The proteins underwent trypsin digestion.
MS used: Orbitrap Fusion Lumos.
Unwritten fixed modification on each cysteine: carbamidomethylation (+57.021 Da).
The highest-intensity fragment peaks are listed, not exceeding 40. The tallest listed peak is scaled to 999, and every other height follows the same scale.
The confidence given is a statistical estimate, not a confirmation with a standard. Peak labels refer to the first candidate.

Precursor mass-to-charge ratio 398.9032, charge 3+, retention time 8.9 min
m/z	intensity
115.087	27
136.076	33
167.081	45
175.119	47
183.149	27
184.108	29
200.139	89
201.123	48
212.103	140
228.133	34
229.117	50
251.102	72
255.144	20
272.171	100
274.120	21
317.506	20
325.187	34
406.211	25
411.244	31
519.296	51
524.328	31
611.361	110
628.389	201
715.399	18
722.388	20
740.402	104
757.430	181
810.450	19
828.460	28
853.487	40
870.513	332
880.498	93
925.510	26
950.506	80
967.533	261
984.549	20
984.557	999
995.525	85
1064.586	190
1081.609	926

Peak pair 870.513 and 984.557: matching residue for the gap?
It works out to 114.044, which fits asparagine (N) (residue mass 114.043).

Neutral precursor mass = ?
Neutral mass = 3 × (m/z − 1.00728) = 1193.688 Da.

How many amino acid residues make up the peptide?
The peptide is 10 residues long.

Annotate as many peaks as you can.
175.119	y(1) +R
272.171	y(2) +P
628.389	y(5) +SLR
757.430	y(6) +E
870.513	y(7) +L
984.557	y(8) +N
1081.609	y(9) +P
325.187	b(3) +LPN
255.144	y(2)-NH3
411.244	y(3)-NH3
524.328	y(4)-NH3
611.361	y(5)-NH3
740.402	y(6)-NH3
853.487	y(7)-NH3
967.533	y(8)-NH3
1064.586	y(9)-NH3
183.149	a(2)
184.108	internal-PN-CO
200.139	internal-NL-CO
201.123	internal-SL
212.103	internal-PN
228.133	internal-NL

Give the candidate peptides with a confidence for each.
- LPNLESLRPR (confidence 99%)